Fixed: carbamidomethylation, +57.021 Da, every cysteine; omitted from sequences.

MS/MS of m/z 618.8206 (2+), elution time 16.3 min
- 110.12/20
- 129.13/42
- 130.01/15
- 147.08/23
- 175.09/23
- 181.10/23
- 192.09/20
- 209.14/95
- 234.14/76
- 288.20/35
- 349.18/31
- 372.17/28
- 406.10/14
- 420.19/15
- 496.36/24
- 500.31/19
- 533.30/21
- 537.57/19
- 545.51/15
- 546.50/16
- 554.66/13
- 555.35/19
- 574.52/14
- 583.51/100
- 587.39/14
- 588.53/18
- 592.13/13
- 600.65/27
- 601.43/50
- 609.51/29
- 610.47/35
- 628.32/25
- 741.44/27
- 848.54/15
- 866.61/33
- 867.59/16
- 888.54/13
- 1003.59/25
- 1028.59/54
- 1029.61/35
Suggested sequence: GANQSSFKELR
Est. probability: 0.99
Monoisotopic mass: 1235.6258 Da
Precursor error: +0.6 ppm
Matched intensity: 16%
From protein: Dense granule protein DG32 (TGME49_297880, A0A125YME4)
Precursor neutral mass: 1235.627 Da
Fragment annotation: 129.13 = b(2), 175.09 = y(1), 288.20 = y(2), 545.51 = y(4), 848.54 = y(7)-H2O, 866.61 = y(7), 867.59 = y(7) 13C

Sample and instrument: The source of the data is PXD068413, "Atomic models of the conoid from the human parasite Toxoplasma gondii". The sample analysed here came from Toxoplasma gondii. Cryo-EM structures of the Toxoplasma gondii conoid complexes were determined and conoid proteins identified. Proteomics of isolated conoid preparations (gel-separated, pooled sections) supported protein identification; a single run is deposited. Enzymatic digestion was performed using trypsin. Spectra from Orbitrap Eclipse. The fragment scans are low resolution (about ±0.5 m/z).